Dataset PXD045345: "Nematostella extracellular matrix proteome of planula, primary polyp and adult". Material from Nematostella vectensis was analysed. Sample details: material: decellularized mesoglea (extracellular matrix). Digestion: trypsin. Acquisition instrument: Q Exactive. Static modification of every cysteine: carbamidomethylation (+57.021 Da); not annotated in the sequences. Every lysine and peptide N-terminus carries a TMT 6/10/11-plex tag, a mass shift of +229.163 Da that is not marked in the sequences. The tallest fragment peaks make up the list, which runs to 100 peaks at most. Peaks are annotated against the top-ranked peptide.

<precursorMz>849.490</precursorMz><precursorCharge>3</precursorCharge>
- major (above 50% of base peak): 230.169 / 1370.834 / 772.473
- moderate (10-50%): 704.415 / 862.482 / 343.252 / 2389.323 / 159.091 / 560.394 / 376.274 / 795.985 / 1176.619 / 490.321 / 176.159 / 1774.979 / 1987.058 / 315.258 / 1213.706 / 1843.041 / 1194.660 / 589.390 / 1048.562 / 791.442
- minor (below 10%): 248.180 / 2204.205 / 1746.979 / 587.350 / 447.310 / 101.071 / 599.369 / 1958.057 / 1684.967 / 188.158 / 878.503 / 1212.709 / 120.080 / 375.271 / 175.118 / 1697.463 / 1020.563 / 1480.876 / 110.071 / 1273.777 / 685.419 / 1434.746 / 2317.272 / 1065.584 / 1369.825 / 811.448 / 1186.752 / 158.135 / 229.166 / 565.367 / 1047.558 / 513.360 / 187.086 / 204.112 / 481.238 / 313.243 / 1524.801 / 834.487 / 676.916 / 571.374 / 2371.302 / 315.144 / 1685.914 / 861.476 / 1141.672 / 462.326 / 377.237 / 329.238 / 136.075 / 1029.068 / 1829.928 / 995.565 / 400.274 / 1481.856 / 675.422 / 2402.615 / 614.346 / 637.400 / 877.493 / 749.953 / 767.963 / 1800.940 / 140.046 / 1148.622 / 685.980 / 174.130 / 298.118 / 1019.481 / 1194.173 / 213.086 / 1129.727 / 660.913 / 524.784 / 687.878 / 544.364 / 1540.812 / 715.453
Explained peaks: 376.274 -> y1, 447.310 -> y2, 560.394 -> y3, 675.422 -> y4, 772.473 -> y5, 1129.727 -> y6, 565.367 -> y6++, 1186.752 -> y7, 1273.777 -> y8, 637.400 -> y8++, 1370.834 -> y9, 749.953 -> y10++, 1684.967 -> y11, 878.503 -> y12++, 1843.041 -> y13, 1958.057 -> y14, 1029.068 -> y15++, 2204.205 -> y16, 343.252 -> b1, 490.321 -> b2, 589.390 -> b3, 704.415 -> b4, 791.442 -> b5, 862.482 -> b6, 1048.562 -> b7, 1176.619 -> b8, 1774.979 -> b12, 1987.058 -> b14, 676.916 -> y9-H2O++, 1480.876 -> y10-H2O, 1481.856 -> y10-NH3, 1020.563 -> y15-NH3++, 571.374 -> b3-H2O, 315.258 -> a1, 462.326 -> a2, 834.487 -> a6, 1148.622 -> a8, 1746.979 -> a12, 213.086 -> int. PD, 315.144 -> int. WQ, 599.369 -> int. PSGK, 811.448 -> int. PSGKPD, 101.071 -> immonium Q, 120.080 -> immonium F, 159.091 -> immonium W, 230.169 -> cleaved tag
Hits:
  LFVDSAWQPSGKPDLAK 99%
Mods: only the fixed ones
Theoretical neutral mass: 2545.4513 Da
Matched intensity: 70%
Bond coverage: 16 of 16
Residues whose order the peaks leave open: none